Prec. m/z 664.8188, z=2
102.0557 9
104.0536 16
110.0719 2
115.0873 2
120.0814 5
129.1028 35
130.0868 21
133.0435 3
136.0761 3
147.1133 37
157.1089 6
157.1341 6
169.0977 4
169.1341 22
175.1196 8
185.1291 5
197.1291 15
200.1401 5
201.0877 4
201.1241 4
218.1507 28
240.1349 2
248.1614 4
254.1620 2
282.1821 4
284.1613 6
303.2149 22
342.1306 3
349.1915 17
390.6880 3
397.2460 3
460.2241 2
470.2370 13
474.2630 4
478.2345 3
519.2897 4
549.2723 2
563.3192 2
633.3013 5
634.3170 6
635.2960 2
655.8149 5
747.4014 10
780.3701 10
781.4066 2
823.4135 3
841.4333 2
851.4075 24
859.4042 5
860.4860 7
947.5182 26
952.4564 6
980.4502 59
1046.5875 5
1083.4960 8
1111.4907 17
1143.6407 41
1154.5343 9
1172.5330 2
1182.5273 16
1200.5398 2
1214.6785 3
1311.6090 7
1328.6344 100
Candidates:
- RPTDYFAEMAK (99%)
Mods: none
Formula: C59H89N15O18S
Theoretical neutral mass: 1327.6231 Da
Mass error: -0.0 ppm
Bonds covered: 9 of 10
Protein match: Probable rRNA-processing protein EBP2 (Ebna1bp2, Q9D903)
Protein positions: 132-142
Neutral mass: 1327.623 Da
Order taken from the database: T3-D4
Fragment ions:
147.1133,y1
218.1507,y2
349.1915,y3
478.2345,y4
549.2723,y5
859.4042,y7
1172.5330,y10
254.1620,b2
470.2370,b4
633.3013,b5
780.3701,b6
390.6880,b6²⁺
851.4075,b7
980.4502,b8
1111.4907,b9
1182.5273,b10
129.1028,y1-H2O
130.0868,y1-NH3
200.1401,y2-H2O
201.1241,y2-NH3
460.2241,y4-H2O
823.4135,a7
952.4564,a8
1083.4960,a9
1154.5343,a10
655.8149,precursor-H2O²⁺
1328.6344,precursor
201.0877,int AE
102.0557,imm E
104.0536,imm M
120.0814,imm F
136.0761,imm Y

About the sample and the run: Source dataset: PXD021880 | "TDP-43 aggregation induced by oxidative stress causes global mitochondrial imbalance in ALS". Sample source (organism): Mus musculus. Digest: trypsin. For these measurements the instrument was Q Exactive HF. These are deconvoluted peaks, so an ion of higher charge, the precursor included, can appear at its 1+ m/z.